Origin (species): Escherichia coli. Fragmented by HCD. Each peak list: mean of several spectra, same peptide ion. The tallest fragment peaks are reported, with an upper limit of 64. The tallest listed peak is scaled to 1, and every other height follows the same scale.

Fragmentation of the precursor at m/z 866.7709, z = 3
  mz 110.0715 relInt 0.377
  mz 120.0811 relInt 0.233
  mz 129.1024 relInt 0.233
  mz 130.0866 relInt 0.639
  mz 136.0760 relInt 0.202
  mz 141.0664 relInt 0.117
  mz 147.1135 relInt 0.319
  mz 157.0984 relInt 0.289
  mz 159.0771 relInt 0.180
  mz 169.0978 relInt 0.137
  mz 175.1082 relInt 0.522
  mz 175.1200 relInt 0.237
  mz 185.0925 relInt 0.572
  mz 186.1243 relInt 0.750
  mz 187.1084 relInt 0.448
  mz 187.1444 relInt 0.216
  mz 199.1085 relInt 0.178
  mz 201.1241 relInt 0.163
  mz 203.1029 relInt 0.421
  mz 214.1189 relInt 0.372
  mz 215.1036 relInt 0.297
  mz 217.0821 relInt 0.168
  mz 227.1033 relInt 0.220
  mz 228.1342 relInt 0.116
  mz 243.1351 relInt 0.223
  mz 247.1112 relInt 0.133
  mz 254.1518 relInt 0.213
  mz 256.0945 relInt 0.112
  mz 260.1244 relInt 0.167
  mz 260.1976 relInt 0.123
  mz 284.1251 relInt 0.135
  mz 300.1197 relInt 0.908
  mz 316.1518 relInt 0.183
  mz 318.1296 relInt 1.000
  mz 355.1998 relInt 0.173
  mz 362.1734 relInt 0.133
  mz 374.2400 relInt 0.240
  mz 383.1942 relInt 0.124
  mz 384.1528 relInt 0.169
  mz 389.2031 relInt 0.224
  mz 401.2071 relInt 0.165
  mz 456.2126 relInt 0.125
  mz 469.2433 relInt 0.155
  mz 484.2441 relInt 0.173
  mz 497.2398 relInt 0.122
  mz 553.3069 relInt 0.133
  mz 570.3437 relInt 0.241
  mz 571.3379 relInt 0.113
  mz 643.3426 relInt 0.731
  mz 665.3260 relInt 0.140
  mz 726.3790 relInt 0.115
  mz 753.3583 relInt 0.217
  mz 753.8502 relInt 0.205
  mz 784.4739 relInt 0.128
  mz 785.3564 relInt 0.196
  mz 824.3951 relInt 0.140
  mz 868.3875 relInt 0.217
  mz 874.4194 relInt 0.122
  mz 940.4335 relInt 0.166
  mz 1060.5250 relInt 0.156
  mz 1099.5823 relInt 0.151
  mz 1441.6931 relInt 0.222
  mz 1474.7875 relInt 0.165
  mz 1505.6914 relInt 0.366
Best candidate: NVVM[Oxidation]ITAQ[Deamidated]NHGFAVDEATLPANLR
Estimated probability: 50%
Next best: NVVM[Oxidation]ITAQN[Deamidated]HGFAVDEATLPANLR (prob. 20%); N[Deamidated]VVM[Oxidation]ITAQNHGFAVDEATLPANLR (prob. 15%)
These differ only in where the modification sits.
From protein: Carbamoyl phosphate synthase small chain (carA, P0A6F1)
Interpreted peaks (top candidate):
186.1243 a(2)
110.0715 imm H
214.1189 b(2)
570.3437 y(5)
175.1200 y(1)
120.0811 imm F
1099.5823 y(10)
665.3260 b(12)++
553.3069 y(5)-NH3
784.4739 y(7)
874.4194 b(8)
571.3379 y(5) M+1